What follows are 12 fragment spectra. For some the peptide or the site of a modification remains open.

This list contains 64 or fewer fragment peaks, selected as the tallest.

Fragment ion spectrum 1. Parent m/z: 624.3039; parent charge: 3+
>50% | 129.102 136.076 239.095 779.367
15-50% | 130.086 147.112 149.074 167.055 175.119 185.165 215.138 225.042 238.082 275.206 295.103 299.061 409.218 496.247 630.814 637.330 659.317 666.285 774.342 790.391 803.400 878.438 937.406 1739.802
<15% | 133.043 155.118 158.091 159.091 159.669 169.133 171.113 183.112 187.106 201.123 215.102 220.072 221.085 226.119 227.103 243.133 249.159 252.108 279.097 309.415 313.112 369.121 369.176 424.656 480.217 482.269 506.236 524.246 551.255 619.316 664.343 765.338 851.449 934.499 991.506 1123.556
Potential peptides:
1. ELSH(cam)LPSLYDYSAYR 0.50
2. (cam)-ELSHLPSLYDYSAYR 0.15
3. E(cam)LSHLPSLYDYSAYR 0.05
The site of the modification is ambiguous.
Fragment assignments (best match): 136.076 = Y immonium | 158.091 = y1-NH3 | 175.119 = y1 | 215.138 = a2 | 243.133 = b2 | 409.218 = y3 | 496.247 = y4 | 506.236 = b4-H2O | 524.246 = b4 | 619.316 = b5-H2O | 637.330 = b5 | 659.317 = y5 | 774.342 = y6 | 803.400 = b7-H2O | 934.499 = b8 | 937.406 = y7

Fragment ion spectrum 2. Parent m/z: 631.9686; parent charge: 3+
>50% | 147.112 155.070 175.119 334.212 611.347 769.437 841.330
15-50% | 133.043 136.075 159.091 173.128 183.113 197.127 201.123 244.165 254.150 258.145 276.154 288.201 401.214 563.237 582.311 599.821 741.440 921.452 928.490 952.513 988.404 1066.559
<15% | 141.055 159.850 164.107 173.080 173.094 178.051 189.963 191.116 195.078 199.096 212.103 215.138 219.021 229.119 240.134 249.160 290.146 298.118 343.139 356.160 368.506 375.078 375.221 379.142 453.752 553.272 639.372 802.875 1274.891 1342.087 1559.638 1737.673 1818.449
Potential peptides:
1. AMSRPIIHFGSDYEDR 0.90
Modified residues: none; Chemical formula: C82H124N24O26S; Precursor mass error: +0.0 ppm; Explained intensity: 29%; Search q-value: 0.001
Fragment assignments: 136.075 = Y immonium | 175.119 = y1 | 290.146 = y2 | 453.752 = b8++ | 563.237 = y9++ | 741.440 = a7 | 769.437 = b7 | 802.875 = b14++ | 841.330 = y7 | 988.404 = y8

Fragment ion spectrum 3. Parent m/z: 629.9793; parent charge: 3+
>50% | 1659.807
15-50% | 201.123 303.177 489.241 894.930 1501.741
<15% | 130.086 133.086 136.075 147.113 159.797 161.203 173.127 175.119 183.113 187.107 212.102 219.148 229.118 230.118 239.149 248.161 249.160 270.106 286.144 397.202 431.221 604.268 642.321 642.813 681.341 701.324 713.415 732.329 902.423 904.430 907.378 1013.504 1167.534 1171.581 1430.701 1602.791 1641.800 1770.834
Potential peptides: no peptide assigned

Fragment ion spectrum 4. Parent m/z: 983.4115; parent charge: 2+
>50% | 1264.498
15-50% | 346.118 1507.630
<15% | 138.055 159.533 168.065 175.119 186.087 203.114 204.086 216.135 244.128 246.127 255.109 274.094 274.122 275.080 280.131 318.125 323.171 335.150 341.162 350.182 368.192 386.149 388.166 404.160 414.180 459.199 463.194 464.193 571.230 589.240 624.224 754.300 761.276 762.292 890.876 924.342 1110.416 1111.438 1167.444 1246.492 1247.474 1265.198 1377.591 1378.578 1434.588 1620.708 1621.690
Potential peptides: none found

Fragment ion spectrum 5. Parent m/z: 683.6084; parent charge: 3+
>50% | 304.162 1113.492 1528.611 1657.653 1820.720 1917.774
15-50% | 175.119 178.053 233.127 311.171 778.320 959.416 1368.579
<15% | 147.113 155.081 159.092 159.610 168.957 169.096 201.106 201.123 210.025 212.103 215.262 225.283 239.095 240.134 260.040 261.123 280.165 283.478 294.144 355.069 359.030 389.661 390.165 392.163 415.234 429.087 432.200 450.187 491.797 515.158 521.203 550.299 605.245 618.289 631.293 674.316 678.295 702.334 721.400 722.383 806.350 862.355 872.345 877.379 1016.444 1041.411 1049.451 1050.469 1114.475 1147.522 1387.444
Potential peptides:
1. MPYEC(cam)GPSLDVC(cam)AQDER plus a sodium ion in place of a proton (+21.982 Da), site not determined 0.90
Fragment assignments: 155.081 = int. GP | 175.119 = y1 | 201.106 = a2 | 201.123 = int. SL | 233.127 = int. PY-CO | 261.123 = int. PY | 304.162 = y2 | 389.661 = y6++ | 390.165 = int. PYE | 392.163 = b3 | 521.203 = b4 | 618.289 = y5 | 778.320 = y6 | 877.379 = y7 | 1368.579 = y12 | 1528.611 = y13 | 1657.653 = y14 | 1820.720 = y15 | 1917.774 = y16

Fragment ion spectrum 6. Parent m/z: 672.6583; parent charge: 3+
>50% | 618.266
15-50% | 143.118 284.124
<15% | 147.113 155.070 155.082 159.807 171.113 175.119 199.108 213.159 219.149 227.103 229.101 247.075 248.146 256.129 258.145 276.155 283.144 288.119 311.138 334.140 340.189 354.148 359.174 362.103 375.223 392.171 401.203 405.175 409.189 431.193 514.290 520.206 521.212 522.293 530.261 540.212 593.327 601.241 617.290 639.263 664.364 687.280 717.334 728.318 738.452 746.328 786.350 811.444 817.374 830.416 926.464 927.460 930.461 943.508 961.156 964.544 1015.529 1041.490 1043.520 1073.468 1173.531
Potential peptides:
1. C(pyrocam)LPGEFVSEALLVPEGC(cam)R 0.70
Fragment assignments: 155.082 = int. PG | 175.119 = y1 | 199.108 = int. PE-CO | 213.159 = int. LV | 227.103 = int. PE | 229.101 = a2 | 284.124 = int. PGE | 288.119 = int. SEA | 334.140 = int. GEF | 354.148 = b3 | 359.174 = y6++ | 392.171 = y3 | 401.203 = int. SEAL | 431.193 = int. PGEF | 521.212 = y4 | 530.261 = int. PGEFV | 540.212 = b5 | 601.241 = y5-NH3 | 617.290 = int. PGEFVS | 618.266 = y5 | 687.280 = b6 | 717.334 = y6 | 786.350 = b7 | 830.416 = y7 | 943.508 = y8 | 1073.468 = b10

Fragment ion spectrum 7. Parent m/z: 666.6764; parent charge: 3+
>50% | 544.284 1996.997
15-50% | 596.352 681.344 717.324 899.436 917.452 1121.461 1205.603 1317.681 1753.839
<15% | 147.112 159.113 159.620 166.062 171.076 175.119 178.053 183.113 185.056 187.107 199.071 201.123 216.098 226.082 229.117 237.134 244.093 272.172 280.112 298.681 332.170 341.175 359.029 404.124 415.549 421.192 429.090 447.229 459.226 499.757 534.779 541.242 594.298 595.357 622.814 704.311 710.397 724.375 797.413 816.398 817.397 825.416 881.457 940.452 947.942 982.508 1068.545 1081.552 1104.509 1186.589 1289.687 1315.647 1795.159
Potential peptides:
1. RPAYGD(cam)VTVTSLHPGGSAR 0.35
2. (cam)-RPAYGDVTVTSLHPGGSAR 0.25
The site of the modification is ambiguous.
Fragment assignments (best match): 175.119 = y1 | 216.098 = int. GSA | 237.134 = b2-NH3 | 332.170 = y7-H2O++ | 341.175 = y7++ | 447.229 = y5 | 459.226 = b8++ | 499.757 = b9-H2O++ | 544.284 = y6 | 681.344 = y7 | 717.324 = b6 | 816.398 = b7 | 881.457 = y9 | 899.436 = b8-H2O | 917.452 = b8 | 982.508 = y10 | 1186.589 = b11-H2O | 1289.687 = a12 | 1317.681 = b12

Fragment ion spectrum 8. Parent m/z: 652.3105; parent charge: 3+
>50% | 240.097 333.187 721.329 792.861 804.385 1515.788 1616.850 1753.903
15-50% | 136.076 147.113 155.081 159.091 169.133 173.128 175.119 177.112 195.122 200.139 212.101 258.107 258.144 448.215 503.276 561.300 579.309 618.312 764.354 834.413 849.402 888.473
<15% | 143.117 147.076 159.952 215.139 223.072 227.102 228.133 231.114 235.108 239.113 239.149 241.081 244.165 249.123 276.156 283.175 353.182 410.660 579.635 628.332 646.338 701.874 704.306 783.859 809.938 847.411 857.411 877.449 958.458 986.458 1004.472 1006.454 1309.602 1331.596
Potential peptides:
1. EQLGPVTQEFWDNLEK with a sodium ion in place of a proton (+21.982 Da) (unlocalised) 0.90
Fragment assignments: 147.113 = y1 | 159.091 = W immonium | 195.122 = y3++ | 240.097 = b2-H2O | 241.081 = b2-NH3 | 258.107 = b2 | 258.144 = y2-H2O | 276.156 = y2 | 353.182 = b3-H2O | 503.276 = y4 | 618.312 = y5 | 764.354 = y12++ | 783.859 = y13-H2O++ | 792.861 = y13++ | 804.385 = y6 | 849.402 = y14++ | 986.458 = b9-H2O | 1004.472 = b9 | 1331.596 = y10

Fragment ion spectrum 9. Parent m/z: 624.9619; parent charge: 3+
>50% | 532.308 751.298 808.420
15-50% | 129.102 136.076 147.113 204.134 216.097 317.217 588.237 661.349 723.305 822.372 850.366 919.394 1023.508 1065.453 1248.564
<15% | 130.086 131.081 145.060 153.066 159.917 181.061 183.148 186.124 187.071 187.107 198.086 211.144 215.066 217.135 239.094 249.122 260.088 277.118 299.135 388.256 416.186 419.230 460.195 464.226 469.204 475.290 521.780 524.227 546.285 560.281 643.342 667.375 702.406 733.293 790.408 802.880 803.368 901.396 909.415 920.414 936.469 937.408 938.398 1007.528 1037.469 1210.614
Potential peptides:
1. (cam)-DSGRDYVSQFEGSALGK 0.50
2. DSGRD(cam)YVSQFEGSALGK 0.15
3. D(cam)SGRDYVSQFEGSALGK 0.05
The site of the modification is ambiguous.
Fragment assignments (best match): 129.102 = y1-H2O | 130.086 = y1-NH3 | 136.076 = Y immonium | 145.060 = a1 | 147.113 = y1 | 186.124 = y2-H2O | 187.071 = int. EG | 187.107 = y2-NH3 | 198.086 = int. SQ-H2O | 204.134 = y2 | 216.097 = int. SQ | 249.122 = int. FE-CO | 260.088 = b2 | 277.118 = int. FE | 317.217 = y3 | 388.256 = y4 | 416.186 = int. SGRD | 460.195 = b8-H2O++ | 469.204 = b8++ | 475.290 = y5 | 524.227 = b9-H2O++ | 532.308 = y6 | 588.237 = b5 | 643.342 = y7-H2O | 661.349 = y7 | 723.305 = a6 | 733.293 = b6-H2O | 751.298 = b6 | 790.408 = y8-H2O | 808.420 = y8 | 822.372 = a7 | 850.366 = b7 | 919.394 = b8-H2O | 936.469 = y9 | 937.408 = b8 | 1023.508 = y10 | 1037.469 = a9 | 1065.453 = b9

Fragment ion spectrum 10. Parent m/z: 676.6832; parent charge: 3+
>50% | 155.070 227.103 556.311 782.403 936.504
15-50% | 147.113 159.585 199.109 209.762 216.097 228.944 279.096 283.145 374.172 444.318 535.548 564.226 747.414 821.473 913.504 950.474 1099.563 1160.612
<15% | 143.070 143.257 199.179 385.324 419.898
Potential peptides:
1. (cam)-KEAGIPEFYDYDVALIK 0.55
2. K(cam)EAGIPEFYDYDVALIK 0.15
3. KE(cam)AGIPEFYDYDVALIK 0.05
The site of the modification is ambiguous.
Fragment assignments (best match): 147.113 = y1 | 374.172 = int. PEF | 444.318 = y4 | 556.311 = b5 | 782.403 = b7 | 821.473 = y7 | 936.504 = y8 | 1099.563 = y9

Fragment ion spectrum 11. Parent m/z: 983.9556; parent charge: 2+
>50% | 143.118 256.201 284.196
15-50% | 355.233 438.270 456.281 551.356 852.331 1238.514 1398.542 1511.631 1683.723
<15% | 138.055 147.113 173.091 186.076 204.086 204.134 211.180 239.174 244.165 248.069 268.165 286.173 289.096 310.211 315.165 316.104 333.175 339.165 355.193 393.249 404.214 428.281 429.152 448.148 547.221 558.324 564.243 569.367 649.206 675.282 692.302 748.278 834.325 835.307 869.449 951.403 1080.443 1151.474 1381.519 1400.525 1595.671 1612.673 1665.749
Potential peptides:
1. (cam)-LLATLC(cam)SAEVC(cam)QC(cam)AEGK 0.70
Fragment assignments: 143.118 = a1 | 147.113 = y1 | 173.091 = int. AT | 204.134 = y2 | 248.069 = int. C(cam)S | 256.201 = a2 | 284.196 = b2 | 289.096 = int. C(cam)Q | 315.165 = y3-H2O | 333.175 = y3 | 355.233 = b3 | 404.214 = y4 | 438.270 = b4-H2O | 448.148 = int. C(cam)SAE | 456.281 = b4 | 547.221 = y5-NH3 | 551.356 = b5-H2O | 564.243 = y5 | 569.367 = b5 | 675.282 = y6-NH3 | 692.302 = y6 | 834.325 = y7-H2O | 835.307 = y7-NH3 | 852.331 = y7 | 869.449 = b8-H2O | 951.403 = y8 | 1080.443 = y9 | 1151.474 = y10 | 1238.514 = y11 | 1381.519 = y12-NH3 | 1398.542 = y12 | 1511.631 = y13 | 1612.673 = y14 | 1683.723 = y15

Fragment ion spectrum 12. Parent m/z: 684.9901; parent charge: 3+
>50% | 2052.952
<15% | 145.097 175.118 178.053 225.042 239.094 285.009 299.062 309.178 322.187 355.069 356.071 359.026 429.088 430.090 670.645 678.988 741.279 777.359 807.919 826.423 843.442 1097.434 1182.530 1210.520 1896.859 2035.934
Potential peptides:
1. ATEDEGSEQKIPEATNRR and a sodium ion in place of a proton (+21.982 Da), position not fixed by the fragments 0.40
Fragment assignments: 145.097 = a2 | 175.118 = y1 | 309.178 = y5++ | 678.988 = precursor-H2O+++ | 807.919 = y14++ | 826.423 = y7-NH3 | 843.442 = y7 | 1097.434 = b10 | 1182.530 = a11 | 1210.520 = b11 | 2052.952 = precursor

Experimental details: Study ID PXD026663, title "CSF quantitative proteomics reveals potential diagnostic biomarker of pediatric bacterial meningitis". Sample species: Homo sapiens. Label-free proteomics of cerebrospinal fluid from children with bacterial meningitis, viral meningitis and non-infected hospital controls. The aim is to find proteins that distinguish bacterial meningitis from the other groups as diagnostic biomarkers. CSF 50 ul, RapigestSF denaturation, DTT reduction, IAM alkylation, overnight trypsin digestion, desalting; nanoLC (EASY-nLC 1000) Q Exactive Plus, 120 min gradient, DDA HCD. Enzyme used for proteolysis: trypsin. These are deconvoluted peaks, so an ion of higher charge, the precursor included, can appear at its 1+ m/z.